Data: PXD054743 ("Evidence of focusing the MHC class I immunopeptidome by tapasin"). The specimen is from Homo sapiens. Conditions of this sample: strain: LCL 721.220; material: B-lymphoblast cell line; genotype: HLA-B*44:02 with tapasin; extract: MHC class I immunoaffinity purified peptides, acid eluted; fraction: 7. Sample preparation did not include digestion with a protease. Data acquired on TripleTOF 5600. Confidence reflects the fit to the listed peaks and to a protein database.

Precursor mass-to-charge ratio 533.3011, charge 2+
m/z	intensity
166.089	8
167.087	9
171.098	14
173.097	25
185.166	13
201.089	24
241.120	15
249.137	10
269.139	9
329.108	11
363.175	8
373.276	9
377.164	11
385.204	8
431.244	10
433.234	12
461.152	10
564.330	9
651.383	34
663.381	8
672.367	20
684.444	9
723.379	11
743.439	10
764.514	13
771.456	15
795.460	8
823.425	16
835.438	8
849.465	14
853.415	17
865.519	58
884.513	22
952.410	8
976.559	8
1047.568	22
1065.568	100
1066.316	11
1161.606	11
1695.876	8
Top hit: AETITRVLY, probability 90%
Calculated monoisotopic mass: 1064.5866 Da | Error: +1.0 ppm | Bonds covered: 4 of 8 | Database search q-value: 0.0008 | Protein match: E3 SUMO-protein ligase ZBED1 (ZBED1, O96006)
Marked peaks:
- 651.383: y5
- 865.519: y7
- 201.089: b2
- 672.367: b6
- 884.513: b8
- 976.559: y8-H2O